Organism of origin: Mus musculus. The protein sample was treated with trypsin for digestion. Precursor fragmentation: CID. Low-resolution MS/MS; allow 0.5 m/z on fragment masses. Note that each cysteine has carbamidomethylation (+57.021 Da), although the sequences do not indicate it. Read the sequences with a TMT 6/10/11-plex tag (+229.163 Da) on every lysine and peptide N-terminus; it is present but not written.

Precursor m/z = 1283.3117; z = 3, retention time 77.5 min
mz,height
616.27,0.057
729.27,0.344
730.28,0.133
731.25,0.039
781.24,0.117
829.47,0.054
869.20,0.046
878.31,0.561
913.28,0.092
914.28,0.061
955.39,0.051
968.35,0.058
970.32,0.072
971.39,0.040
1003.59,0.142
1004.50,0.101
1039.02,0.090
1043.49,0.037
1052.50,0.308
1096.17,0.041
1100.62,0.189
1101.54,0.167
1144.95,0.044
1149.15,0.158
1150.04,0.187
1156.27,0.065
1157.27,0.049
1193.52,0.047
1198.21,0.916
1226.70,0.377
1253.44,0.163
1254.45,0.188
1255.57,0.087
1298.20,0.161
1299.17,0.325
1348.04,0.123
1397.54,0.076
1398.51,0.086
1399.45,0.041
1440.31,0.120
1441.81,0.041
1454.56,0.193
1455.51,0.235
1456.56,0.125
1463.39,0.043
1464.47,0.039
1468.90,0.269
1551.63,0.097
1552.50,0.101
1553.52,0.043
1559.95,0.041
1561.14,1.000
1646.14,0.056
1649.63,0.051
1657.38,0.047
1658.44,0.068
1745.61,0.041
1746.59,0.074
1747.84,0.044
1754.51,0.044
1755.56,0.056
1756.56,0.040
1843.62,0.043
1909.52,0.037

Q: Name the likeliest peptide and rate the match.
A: ELSGLPSGPSVGSGPPPPPPGPPPPPISTSSGSDDSASR - secure

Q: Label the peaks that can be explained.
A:
y18++ 878.31
b5 729.27
y22++ 1052.50
b14 1454.56
y23++ 1100.62
b11 1253.44
y28++ 1298.20
y24++ 1149.15
y21++ 1003.59
b5 M+1 730.28
y29++ 1348.04
y16++ 781.24
b15 M+1 1552.50
b15 1551.63
b7 913.28
b21-H2O++ or b21-NH3++ 1039.02
b13 1397.54
y12 1156.27
b7 M+1 914.28
y10 968.35
b4 616.27
y18 M+1 1755.56
y17++ 829.47
y12 M+1 1157.27
y18 1754.51
y15 1463.39
b22++ 1096.17
y15 M+1 1464.47

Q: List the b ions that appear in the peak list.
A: b4, b5, b7, b11, b13, b14, b15 and b22.